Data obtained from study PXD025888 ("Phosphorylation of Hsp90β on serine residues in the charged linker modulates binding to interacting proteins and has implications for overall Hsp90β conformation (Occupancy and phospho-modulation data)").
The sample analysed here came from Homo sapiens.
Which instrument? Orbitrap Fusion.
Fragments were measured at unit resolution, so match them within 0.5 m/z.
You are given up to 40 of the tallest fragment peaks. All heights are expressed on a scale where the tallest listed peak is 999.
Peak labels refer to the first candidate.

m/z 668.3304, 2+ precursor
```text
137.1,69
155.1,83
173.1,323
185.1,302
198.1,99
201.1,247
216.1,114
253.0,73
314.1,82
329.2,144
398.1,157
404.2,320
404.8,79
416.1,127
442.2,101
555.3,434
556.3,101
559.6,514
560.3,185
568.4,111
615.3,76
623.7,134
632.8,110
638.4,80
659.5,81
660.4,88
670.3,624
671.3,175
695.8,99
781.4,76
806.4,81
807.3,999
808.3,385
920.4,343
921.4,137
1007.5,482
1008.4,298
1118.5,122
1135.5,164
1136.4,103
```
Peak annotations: 185.1 (y1 +R(+10)), 314.1 (y2 +E), 442.2 (y3 +Q), 555.3 (y4 +L), 670.3 (y5 +D), 807.3 (y6 +H), 404.2 (y6++), 920.4 (y7 +L), 1007.5 (y8 +S), 1135.5 (y9 +Q), 568.4 (y9++), 632.8 (y10++ +E), 201.1 (b2 +AE), 329.2 (b3 +Q), 416.1 (b4 +S), 781.4 (b7 +LHD), 1118.5 (y9-NH3), 623.7 (y10-H2O++), 398.1 (b4-H2O), 173.1 (a2), 638.4 (a6), 659.5 (precursor-H2O++), 556.3 (y4 13C), 671.3 (y5 13C), 808.3 (y6 13C), 921.4 (y7 13C), 1008.4 (y8 13C), 1136.4 (y9 13C)
Interpretation: AEQSLHDLQER(+10) (secure, 99%)
Modifications: a heavy SILAC label on R11 | Error: +0.6 ppm | Bond coverage: 10 of 10 | From protein: Stromal interaction molecule 1 (STIM1, Q13586) | Position in protein: 254-264 | Taxon: Homo sapiens | Neutral mass: 1334.646 Da